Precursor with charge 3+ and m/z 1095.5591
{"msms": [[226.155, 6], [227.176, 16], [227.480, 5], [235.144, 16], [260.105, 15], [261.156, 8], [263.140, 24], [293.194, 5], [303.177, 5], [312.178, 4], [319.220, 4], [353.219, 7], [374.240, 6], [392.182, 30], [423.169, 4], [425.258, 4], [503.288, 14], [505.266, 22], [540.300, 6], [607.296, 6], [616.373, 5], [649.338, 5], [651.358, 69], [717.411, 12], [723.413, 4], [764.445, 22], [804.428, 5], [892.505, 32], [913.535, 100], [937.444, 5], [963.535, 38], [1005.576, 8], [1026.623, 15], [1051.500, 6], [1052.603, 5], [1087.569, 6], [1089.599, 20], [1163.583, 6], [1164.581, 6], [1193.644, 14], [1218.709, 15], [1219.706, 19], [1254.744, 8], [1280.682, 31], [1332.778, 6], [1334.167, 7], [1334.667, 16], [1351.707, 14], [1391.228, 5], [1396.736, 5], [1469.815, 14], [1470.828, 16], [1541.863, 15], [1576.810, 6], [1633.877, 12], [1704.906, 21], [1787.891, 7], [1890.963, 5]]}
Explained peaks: 312.178 y2 +HR, 425.258 y3 +L, 651.358 y5 +PE, 764.445 y6 +L, 892.505 y7 +Q, 963.535 y8 +A, 1193.644 y10 +VM, 1280.682 y11 +S, 1351.707 y12 +A, 1334.167 y23^2, 263.140 b2 +YV, 392.182 b3 +E, 505.266 b4 +L, 235.144 a2, 226.155 PK internal, 1334.667 y23^2 M+1
Potential peptides:
* YVELLSSESPKYYLNFASVMAQLPELHR (confidence 90%)
PTMs: none | Chemical formula: C151H230N36O44S | Precursor mass error: -1.0 ppm | Intensity explained: 43% | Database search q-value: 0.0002 | Source protein: JmjC domain protein (MXAN_4409, Q1D443) | Protein's organism: Myxococcus xanthus
Likely also present: LIMQYASENLIPVTLELGGK (2+, m/z 1095.10): 227.176 b2, 261.156 y3, 374.240 y4, 649.338 b5, 717.411 y7, 913.535 y9, 1026.623 y10, 1163.583 b10, 1469.815 y14

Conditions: Sample: Myxococcus xanthus DK 1622. Conditions of this sample: strain: DK1622 derivative. Cleavage enzyme: trypsin. Note that the instrument was Q Exactive.